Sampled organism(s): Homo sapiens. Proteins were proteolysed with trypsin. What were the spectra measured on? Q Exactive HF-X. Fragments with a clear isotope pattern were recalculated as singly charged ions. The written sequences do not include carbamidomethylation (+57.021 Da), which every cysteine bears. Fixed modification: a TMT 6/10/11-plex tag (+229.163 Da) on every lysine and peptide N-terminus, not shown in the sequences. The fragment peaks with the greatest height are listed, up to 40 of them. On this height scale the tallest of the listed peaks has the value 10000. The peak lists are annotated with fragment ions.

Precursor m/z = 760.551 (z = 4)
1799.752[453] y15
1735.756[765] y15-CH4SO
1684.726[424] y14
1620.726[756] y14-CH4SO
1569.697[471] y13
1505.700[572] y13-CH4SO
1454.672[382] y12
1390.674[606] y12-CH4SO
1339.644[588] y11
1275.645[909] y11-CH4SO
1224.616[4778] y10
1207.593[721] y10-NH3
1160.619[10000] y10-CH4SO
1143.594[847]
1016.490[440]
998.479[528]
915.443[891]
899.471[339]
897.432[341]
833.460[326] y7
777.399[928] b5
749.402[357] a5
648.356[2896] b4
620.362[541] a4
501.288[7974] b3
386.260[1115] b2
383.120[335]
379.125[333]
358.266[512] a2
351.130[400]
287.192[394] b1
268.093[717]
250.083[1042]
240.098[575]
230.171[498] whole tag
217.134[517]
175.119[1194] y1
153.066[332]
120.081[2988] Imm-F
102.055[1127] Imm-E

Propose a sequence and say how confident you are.
GVDFES(+79.97)S(+79.97)EDDDDDPFM(+15.99)NTSSLRR
Confidence: very strong
Other contenders: none close

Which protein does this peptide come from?
Double-strand break repair protein MRE11 (MRE11, P49959), residues 683 to 705.

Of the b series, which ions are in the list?
b1, b2, b3, b4 and b5.

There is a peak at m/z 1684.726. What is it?
m/z 1684.726 is due to y14, that is, the last 14 residues (DDDDPFMNTSSLRR), charge 1+.

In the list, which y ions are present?
y1, y7, y10, y11, y12, y13, y14 and y15.